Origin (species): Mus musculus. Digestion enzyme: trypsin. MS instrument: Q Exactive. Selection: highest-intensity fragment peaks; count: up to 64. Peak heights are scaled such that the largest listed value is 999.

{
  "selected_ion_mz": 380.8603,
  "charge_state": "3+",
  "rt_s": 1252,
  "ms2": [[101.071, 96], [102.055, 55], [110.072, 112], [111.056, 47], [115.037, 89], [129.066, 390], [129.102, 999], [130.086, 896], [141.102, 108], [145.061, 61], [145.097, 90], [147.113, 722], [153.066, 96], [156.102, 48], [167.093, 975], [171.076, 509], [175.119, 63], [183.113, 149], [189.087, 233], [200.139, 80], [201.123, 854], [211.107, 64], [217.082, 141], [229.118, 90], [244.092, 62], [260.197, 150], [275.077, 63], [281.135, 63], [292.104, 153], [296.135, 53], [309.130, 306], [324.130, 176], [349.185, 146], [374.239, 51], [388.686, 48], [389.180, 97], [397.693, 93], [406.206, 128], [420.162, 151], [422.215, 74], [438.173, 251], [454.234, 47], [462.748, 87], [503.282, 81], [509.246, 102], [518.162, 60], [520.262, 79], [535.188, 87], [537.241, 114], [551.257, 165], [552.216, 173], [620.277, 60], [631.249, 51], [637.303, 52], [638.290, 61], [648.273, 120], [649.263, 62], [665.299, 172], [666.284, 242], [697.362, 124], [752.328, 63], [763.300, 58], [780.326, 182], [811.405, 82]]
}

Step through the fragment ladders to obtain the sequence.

The precursor at m/z 380.8603 with charge 3+ has a neutral mass of 1139.559 Da.

From the C-terminus, the y series, with water plus one proton (19.018) as its origin:
y1 147.113: +128.095 = K
y2 260.197: +113.084 = L/I
y3 374.239: +114.042 = N
y4 503.282: +129.043 = E
y5 697.362: +194.080 = H(+57.02)
y6 811.405: +114.043 = N
From the final y ion to the whole peptide (MH+): 329.16 = a gap (residues unknown)

For the b series, read from the N-terminus and start from a proton (1.007):
b2 217.082: +216.075 = a gap, perhaps D + T, or E + S
b 638.290: +421.208 = a gap (residues unknown)

The complement of y 811.405 lies 113.09 from b 217.082: L/I

Together the steps give (216.075 Da)LNH[Carbamidomethyl]ENLK, with each open stretch written as its mass. I and L are not distinguished.

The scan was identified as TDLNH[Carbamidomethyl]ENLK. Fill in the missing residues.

216.075: TD, 216.075 by calculation
The whole peptide comes to 1139.557 Da, against 1139.559 measured.

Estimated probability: 0.90
Peak labels: [(147.113, "y1"), (260.197, "y2"), (374.239, "y3"), (503.282, "y4"), (697.362, "y5"), (349.185, "y5(2+)"), (811.405, "y6"), (406.206, "y6(2+)"), (462.748, "y7(2+)"), (520.262, "y8(2+)"), (217.082, "b2"), (638.290, "b5"), (129.102, "y1-H2O"), (130.086, "y1-NH3"), (397.693, "y6-NH3(2+)"), (454.234, "y7-NH3(2+)"), (620.277, "b5-H2O"), (189.087, "a2"), (420.162, "int NH[Carbamidomethyl]E-H2O"), (422.215, "int LNH[Carbamidomethyl]"), (438.173, "int NH[Carbamidomethyl]E"), (537.241, "int DLNH[Carbamidomethyl]"), (551.257, "int LNH[Carbamidomethyl]E"), (552.216, "int NH[Carbamidomethyl]EN"), (102.055, "E immonium"), (110.072, "H immonium")]